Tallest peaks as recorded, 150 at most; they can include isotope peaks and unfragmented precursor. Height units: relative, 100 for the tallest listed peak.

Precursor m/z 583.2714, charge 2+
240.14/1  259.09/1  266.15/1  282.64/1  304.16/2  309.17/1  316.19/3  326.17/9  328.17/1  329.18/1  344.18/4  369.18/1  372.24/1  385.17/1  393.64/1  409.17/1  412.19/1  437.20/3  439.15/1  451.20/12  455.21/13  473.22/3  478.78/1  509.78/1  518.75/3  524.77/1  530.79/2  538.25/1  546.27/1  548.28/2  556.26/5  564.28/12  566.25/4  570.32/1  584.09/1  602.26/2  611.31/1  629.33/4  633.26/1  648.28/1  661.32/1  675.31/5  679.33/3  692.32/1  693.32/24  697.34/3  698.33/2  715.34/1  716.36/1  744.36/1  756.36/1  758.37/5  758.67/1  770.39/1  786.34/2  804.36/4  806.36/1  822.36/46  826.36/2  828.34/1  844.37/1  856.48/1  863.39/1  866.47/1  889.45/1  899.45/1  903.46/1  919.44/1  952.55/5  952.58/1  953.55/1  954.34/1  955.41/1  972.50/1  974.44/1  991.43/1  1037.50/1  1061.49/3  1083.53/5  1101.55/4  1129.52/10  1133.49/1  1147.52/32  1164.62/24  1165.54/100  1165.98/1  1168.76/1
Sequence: EK[hydroxyisobutyryl]EELM[Oxidation]ER, 0.90
Modified residues: hydroxyisobutyrylation on K2 and oxidation on M6; Chemical formula: C47H80N12O20S; Share of listed intensity explained: 65%; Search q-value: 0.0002; Protein: Radixin (Rdx, P26043); Position in protein: 343-350; Neutral mass: 1164.528 Da; Order taken from the database: none
Annotated peaks:
* 282.64 = y4^2
* 304.16 = y2
* 316.19 = a2
* 326.17 = b2-H2O
* 344.18 = b2
* 451.20 = y3
* 455.21 = b3-H2O
* 473.22 = b3
* 518.75 = y7^2
* 546.27 = y4-H2O
* 564.28 = y4
* 602.26 = b4
* 629.33 = y5-CH4SO
* 675.31 = y5-H2O
* 693.32 = y5
* 697.34 = b5-H2O
* 698.33 = b5-NH3
* 715.34 = b5
* 758.37 = y6-CH4SO
* 804.36 = y6-H2O
* 822.36 = y6
* 844.37 = b6-H2O
* 972.50 = y7-CH4SO
* 991.43 = b7
* 1165.54 = precursor

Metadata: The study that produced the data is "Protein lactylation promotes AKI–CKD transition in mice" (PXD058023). This sample is of Mus musculus origin. Recorded for this sample: material: kidney. Proteins were subjected to digestion with trypsin. Instrument: timsTOF Pro. Peaks come from MaxQuant's processed lists, in which most multiply charged fragments are given as 1+.